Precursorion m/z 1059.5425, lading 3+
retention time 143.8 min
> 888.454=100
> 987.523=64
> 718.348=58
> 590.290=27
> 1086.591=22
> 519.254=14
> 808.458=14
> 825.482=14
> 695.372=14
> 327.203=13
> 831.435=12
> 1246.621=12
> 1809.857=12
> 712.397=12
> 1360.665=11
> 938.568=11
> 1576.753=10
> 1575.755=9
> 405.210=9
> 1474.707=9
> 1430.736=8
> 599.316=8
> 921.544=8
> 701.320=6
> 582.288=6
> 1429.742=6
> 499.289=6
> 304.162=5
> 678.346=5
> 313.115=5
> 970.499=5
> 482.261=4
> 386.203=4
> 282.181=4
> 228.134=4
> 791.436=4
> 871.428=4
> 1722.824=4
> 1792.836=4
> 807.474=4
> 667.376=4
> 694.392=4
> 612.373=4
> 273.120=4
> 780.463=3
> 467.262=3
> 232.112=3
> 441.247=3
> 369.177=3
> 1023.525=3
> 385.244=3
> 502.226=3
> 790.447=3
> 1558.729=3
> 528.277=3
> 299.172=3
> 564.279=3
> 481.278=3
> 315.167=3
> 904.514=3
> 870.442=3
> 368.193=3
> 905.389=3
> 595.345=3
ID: NVLNSALLLGDASVSFTNNC[+57.0215]VVGIQANTER, near certain
Mods: carbamidomethylation on C20
Backbone bonds with an ion: 22 of 29
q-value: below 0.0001
From protein: Fumarate hydratase, mitochondrial (fh, A0A8P4K5Y6)
Position in protein: 404-433
Species: Dicentrarchus labrax
Neutral mass: 3175.606 Da
Residues the ladder does not order: N1-L3, G10-V14, E29-R30
Matched peaks: 228.134 [internal LN], 273.120 [internal NSA], 299.172 [internal GIQ], 304.162 [y2], 315.167 [internal LNS], 327.203 [b3], 385.244 [internal SALL], 386.203 [internal LNSA], 405.210 [y3], 441.247 [b4], 502.226 [y4-NH3], 519.254 [y4], 528.277 [b5], 582.288 [b6-NH3], 590.290 [y5], 599.316 [b6], 694.392 [b7-H2O], 695.372 [b7-NH3], 701.320 [y6-NH3], 712.397 [b7], 718.348 [y6], 807.474 [b8-H2O], 808.458 [b8-NH3], 825.482 [b8], 831.435 [y7], 870.442 [y8-H2O], 871.428 [y8-NH3], 888.454 [y8], 921.544 [b9-NH3], 938.568 [b9], 970.499 [y9-NH3], 987.523 [y9], 1086.591 [y10], 1246.621 [y11], 1360.665 [y12], 1474.707 [y13], 1558.729 [y14-NH3], 1575.755 [y14], 1576.753 [y14 M+1], 1722.824 [y15], 1792.836 [y16-NH3], 1809.857 [y16]

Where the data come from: The sample is from Dicentrarchus labrax. Protease for the digest: trypsin. Note that the instrument was Q Exactive.